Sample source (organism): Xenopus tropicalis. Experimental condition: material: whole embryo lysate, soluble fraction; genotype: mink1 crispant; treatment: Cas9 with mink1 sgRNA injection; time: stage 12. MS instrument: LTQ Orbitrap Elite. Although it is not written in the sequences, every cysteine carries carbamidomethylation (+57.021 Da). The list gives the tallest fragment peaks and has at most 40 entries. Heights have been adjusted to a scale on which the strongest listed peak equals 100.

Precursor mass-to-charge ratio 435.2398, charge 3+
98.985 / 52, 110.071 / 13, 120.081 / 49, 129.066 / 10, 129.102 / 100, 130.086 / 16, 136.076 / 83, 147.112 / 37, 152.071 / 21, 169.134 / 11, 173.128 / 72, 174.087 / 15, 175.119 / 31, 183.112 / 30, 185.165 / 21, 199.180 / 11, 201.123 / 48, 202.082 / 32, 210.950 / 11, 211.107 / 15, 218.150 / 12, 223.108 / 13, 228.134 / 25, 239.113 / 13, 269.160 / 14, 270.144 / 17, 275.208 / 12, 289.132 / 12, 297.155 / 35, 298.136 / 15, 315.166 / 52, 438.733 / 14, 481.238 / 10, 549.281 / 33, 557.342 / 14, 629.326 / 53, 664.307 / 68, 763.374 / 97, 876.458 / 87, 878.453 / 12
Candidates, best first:
1) INSIIVDNCKK (firm, 99%)
Explained intensity: 47%; Bonds covered: 8 of 10; Order taken from the database: I1-N2, N8-C9
Assignments: 129.102 y1-H2O, 130.086 y1-NH3, 147.112 y1, 211.107 b2-NH3, 228.134 b2, 275.208 y2, 297.155 b3-H2O, 298.136 b3-NH3, 315.166 b3, 438.733 y7^2, 549.281 y4, 664.307 y5, 763.374 y6, 876.458 y7